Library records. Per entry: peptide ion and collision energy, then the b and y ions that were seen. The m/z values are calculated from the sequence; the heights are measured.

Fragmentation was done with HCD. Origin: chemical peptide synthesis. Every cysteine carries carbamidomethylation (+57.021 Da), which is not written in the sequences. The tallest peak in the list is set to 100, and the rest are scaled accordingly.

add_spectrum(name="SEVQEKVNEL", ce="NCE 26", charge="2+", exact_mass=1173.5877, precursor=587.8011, mz=[132.102,217.082,261.145,316.150,375.187,430.230,444.209,457.733,474.256,479.764,522.254,573.251,602.351,701.346,731.393,800.415,859.452,914.458,958.520,1043.500], y=[15,100,7,24,6,4,7,4,2,24,14,9,15,5,46,20,48,20,44,17], ion=["y1","b2","y2","b3","y3","y7(2+)","b4","b8(2+)","y4","y8(2+)","b9(2+)","b5","y5","b6","y6","b7","y7","b8","y8","b9"])

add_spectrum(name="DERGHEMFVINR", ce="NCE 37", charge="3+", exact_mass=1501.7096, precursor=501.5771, mz=[175.119,245.077,289.162,298.133,362.654,401.178,402.246,428.174,458.199,501.314,501.709,523.266,595.258,629.827,648.383,724.301,779.423,855.341,908.466,1002.410,1101.478], y=[32,1,16,56,100,7,64,27,7,78,6,1,77,1,84,34,34,9,9,3,1], ion=["y1","b2","y2","b5(2+)","b6(2+)","b3","y3","b7(2+)","b4","y4","b8(2+)","y8(2+)","b5","y10(2+)","y5","b6","y6","b7","y7","b8","b9"])

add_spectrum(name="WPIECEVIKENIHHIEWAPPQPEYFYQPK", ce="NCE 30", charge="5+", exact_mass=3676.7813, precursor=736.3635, mz=[147.113,244.166,284.139,372.224,397.223,423.213,526.266,535.287,536.261,550.277,595.963,633.658,676.672,677.332,682.356,697.343,738.698,756.382,762.377,794.728,845.419,893.441,949.983,974.462,1014.504,1015.494,1071.515,1107.544,1143.062], y=[8,19,3,5,3,2,2,14,54,4,3,4,22,13,17,7,29,6,100,8,28,4,4,10,8,4,64,5,19], ion=["y1","y2","b2","y3","b3","y6(2+)","b4","y4","y8(2+)","b13(3+)","b14(3+)","b15(3+)","b16(3+)","y16(3+)","y5","y11(2+)","b17(3+)","b12(2+)","b18(3+)","b19(3+)","y6","b14(2+)","b15(2+)","y7","b16(2+)","y16(2+)","y8","b17(2+)","b18(2+)"])

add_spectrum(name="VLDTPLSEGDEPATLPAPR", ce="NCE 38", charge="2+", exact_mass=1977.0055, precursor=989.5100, mz=[175.119,213.160,272.172,328.187,343.209,429.234,440.262,526.287,553.346,639.371,654.393,725.430,726.403,775.396,822.483,951.526,1066.553,1123.574,1252.617,1339.649,1452.733,1549.786,1650.833,1765.860], y=[4,24,16,24,3,10,68,5,19,1,10,5,1,3,100,57,12,53,23,50,9,27,1,1], ion=["y1","b2","y2","b3","y3","b4","y4","b5","y5","b6","y6","y7","b7","y15(2+)","y8","y9","y10","y11","y12","y13","y14","y15","y16","y17"])

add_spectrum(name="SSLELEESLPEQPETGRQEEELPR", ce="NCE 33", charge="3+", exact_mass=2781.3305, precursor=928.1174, mz=[175.071,175.119,272.172,288.155,385.256,417.198,514.298,530.282,557.286,607.810,643.341,659.325,720.857,772.384,784.887,788.367,849.408,875.399,897.935,900.442,954.477,988.483,997.993,1062.514,1113.565,1127.035,1183.577,1214.612,1248.098,1304.617,1304.641,1440.708], y=[4,4,8,8,10,19,6,5,2,7,5,3,17,1,13,1,3,1,100,2,17,1,35,27,1,31,20,1,7,1,1,1], ion=["b2","y1","y2","b3","y3","b4","y4","b5","y9(2+)","y10(2+)","y5","b6","y12(2+)","y6","y13(2+)","b7","y14(2+)","b8","y15(2+)","y7","y16(2+)","b9","y17(2+)","y18(2+)","y9","y19(2+)","y20(2+)","y10","y21(2+)","b23(2+)","y22(2+)","y12"])

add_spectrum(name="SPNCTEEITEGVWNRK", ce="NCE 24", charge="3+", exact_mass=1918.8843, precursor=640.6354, mz=[147.113,185.092,380.217,417.257,444.738,459.166,495.262,551.804,603.336,616.325,680.846,731.370,759.426,811.386,818.299,868.407,888.469,916.933,931.383,989.516], y=[27,29,13,6,6,9,22,5,38,11,24,72,36,69,18,100,14,10,12,15], ion=["y1","b2","y6(2+)","y3","y7(2+)","b4","y8(2+)","y9(2+)","y4","y10(2+)","y11(2+)","y12(2+)","y6","y13(2+)","b7","y14(2+)","y7","y15(2+)","b8","y8"])

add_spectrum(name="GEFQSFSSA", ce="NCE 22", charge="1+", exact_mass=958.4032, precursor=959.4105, mz=[187.071,334.140,462.198,498.219,549.230,626.278,696.299,773.346,783.331,870.363], y=[10,20,35,43,73,33,100,32,93,65], ion=["b2","b3","b4","y5","b5","y6","b6","y7","b7","b8"])

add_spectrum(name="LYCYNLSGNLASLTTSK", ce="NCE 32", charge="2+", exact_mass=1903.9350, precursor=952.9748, mz=[147.113,234.145,277.155,335.193,436.240,437.185,549.324,636.356,707.393,714.292,820.477,827.376,896.433,934.520,991.542,1078.574,1191.658,1305.701,1468.764,1628.795], y=[14,24,34,27,46,51,18,43,33,9,15,5,4,12,50,100,29,37,24,8], ion=["y1","y2","b2","y3","y4","b3","y5","y6","y7","b5","y8","b6","y16(2+)","y9","y10","y11","y12","y13","y14","y15"])

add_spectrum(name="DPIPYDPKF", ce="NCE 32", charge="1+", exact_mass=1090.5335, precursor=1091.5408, mz=[213.087,294.181,326.171,391.234,423.224,506.261,586.287,701.314,766.377], y=[16,13,22,100,6,13,8,13,48], ion=["b2","y2","b3","y3","b4","y4","b5","b6","y6"])

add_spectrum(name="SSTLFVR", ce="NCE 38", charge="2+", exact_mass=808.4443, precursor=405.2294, mz=[175.071,175.119,267.674,274.187,421.256,534.340,635.388,722.420], y=[13,82,3,24,100,55,48,7], ion=["b2","y1","y4(2+)","y2","y3","y4","y5","y6"])

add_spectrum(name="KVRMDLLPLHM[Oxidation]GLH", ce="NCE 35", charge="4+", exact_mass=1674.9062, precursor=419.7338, mz=[156.077,228.171,269.161,274.143,305.642,315.673,326.182,362.184,372.215,401.906,410.710,428.757,467.252,473.218,477.284,483.588,516.611,533.826,602.355,610.277,630.339,723.361,743.423,820.413,856.507], y=[100,1,6,10,13,8,19,4,11,1,24,18,3,19,8,2,7,4,3,16,9,5,11,8,9], ion=["y1","b2","y2","y7(3+)","y5(2+)","b5(2+)","y3","y6(2+)","b6(2+)","b10(3+)","y7(2+)","b7(2+)","y8(2+)","y4","b8(2+)","y12(3+)","y13(3+)","b9(2+)","b10(2+)","y5","b5","y6","b6","y7","b7"])

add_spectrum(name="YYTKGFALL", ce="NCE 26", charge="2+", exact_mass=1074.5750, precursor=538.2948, mz=[132.102,245.186,316.223,327.134,380.687,416.205,428.182,456.763,463.292,472.747,520.313,556.277,613.298,648.408,749.456,760.366,831.404,912.519,944.488], y=[100,42,3,36,1,15,7,1,1,10,2,2,2,10,100,8,96,22,58], ion=["y1","y2","y3","b2","b6(2+)","b7(2+)","b3","y8(2+)","y4","b8(2+)","y5","b4","b5","y6","y7","b6","b7","y8","b8"])